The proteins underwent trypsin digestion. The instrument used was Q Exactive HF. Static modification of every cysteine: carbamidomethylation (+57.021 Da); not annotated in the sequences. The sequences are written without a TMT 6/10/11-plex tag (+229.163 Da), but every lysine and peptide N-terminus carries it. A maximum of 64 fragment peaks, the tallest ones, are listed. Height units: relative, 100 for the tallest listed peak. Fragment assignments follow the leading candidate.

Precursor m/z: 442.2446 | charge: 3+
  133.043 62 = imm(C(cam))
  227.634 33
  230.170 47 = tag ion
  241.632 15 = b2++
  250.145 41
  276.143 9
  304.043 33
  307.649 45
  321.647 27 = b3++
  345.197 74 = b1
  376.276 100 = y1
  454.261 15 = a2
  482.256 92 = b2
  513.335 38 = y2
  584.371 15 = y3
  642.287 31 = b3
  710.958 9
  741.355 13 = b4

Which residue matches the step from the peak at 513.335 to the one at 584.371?
Gap: 71.036 | Match: alanine (A) | Residue mass: 71.037

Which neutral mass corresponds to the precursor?
Multiplying (m/z − 1.00728) by 3 gives a neutral mass of 1323.712 Da.

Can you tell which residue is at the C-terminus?
That is lysine (K).

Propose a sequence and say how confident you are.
{"DHCVAHK": "99%"}

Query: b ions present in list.
b1, b2, b3 and b4.

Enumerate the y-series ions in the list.
y1, y2 and y3.

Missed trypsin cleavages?
Zero missed sites.

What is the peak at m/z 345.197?
m/z 345.197 is due to b1, that is, the first residue (D), charge 1+.